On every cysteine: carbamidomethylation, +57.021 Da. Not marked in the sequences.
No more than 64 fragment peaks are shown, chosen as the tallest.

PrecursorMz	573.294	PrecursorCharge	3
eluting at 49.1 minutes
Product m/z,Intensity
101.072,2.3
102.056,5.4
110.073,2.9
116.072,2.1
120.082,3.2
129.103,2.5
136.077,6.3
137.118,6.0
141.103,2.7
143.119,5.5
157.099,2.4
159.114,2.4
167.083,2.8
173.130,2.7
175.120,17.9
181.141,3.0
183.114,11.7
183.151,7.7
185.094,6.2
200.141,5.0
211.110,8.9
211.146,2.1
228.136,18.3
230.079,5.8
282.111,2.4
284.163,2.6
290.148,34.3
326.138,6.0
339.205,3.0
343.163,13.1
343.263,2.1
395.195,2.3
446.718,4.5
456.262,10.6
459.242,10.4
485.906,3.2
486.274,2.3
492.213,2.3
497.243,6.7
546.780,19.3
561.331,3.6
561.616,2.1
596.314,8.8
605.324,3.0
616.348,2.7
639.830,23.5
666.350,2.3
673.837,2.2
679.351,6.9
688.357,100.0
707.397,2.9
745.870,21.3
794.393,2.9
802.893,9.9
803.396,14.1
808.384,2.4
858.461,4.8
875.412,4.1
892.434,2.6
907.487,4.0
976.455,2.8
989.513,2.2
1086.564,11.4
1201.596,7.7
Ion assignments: 120.082 [imm. F], 157.099 [int. PS-CO], 167.083 [int. PS-H2O], 175.120 [y1+], 185.094 [int. PS], 200.141 [a2+], 211.110 [b2-NH3+], 228.136 [b2+], 230.079 [int. ND], 284.163 [int. PSV], 290.148 [y2+], 326.138 [b3-NH3+], 343.163 [b3+], 446.718 [y7++], 459.242 [y12+++], 497.243 [y8++], 546.780 [y9++], 596.314 [y10++], 639.830 [y11++], 679.351 [y12-H2O++], 688.357 [y12++], 745.870 [y13++], 802.893 [y14++], 803.396 [y14++ iso1], 875.412 [y7-NH3+], 892.434 [y7+], 976.455 [y8-NH3+]
Matches:
1. LNDPSVVTPFSRDDR (almost certain)
PTMs: none; Molecular formula: C73H116N22O26; Share of listed intensity explained: 71%; Organism: Homo sapiens; Measured neutral mass: 1716.860 Da; Order not fixed by the main ion series: P9-D13

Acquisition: This one is from Homo sapiens. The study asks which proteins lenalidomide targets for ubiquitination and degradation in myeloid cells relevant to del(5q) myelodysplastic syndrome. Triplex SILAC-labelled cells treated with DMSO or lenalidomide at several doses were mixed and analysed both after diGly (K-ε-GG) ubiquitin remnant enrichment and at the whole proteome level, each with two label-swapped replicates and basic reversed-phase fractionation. Sample conditions: extract: whole proteome; method: triplex SILAC (light/medium/heavy), basic reversed-phase fractionation, Q Exactive; silac mix: light lenalidomide 1 uM, medium lenalidomide 10 uM, heavy DMSO; fraction: 01. Peptides were generated by digestion with trypsin. Fragmentation technique: HCD.